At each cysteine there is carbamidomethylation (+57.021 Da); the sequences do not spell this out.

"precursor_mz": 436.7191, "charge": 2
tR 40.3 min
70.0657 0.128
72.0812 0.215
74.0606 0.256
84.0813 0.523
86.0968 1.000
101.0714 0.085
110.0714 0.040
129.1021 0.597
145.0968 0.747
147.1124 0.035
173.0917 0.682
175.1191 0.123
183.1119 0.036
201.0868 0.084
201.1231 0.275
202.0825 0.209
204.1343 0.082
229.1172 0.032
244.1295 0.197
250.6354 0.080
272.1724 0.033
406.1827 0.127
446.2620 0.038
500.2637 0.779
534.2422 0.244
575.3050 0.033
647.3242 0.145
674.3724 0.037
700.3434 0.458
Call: TAAEPMPR
Assignment confidence: firm
Other candidates: none in contention
Modified residues: none
Precursor error: +1.7 ppm
Matched intensity: 49%
Cleavages seen: 5 of 7
Protein: Mechanosensing system component YbdG (mscMB, Q88ED2)
Position in protein: 418-425
Organism: Pseudomonas putida
Measured neutral mass: 871.424 Da
Residues the ladder does not order: T1-A2, P5-M6
Marked peaks:
P immonium 70.0657
a1 74.0606
a2 145.0968
b2 173.0917
y1 175.1191
internal AE 201.0868
b3 244.1295
y4^2 250.6354
y2 272.1724
y4 500.2637
y6 700.3434

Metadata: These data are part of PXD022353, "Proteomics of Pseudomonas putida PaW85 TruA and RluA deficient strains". The sample is from Pseudomonas putida KT2440. The sample: strain: PaW85 (KT2440 isogenic); material: whole cells; genotype: wild type; medium: M9 glucose + casamino acids; time: mid-log phase. The peptides result from digestion with trypsin. Data acquired on LTQ Orbitrap XL.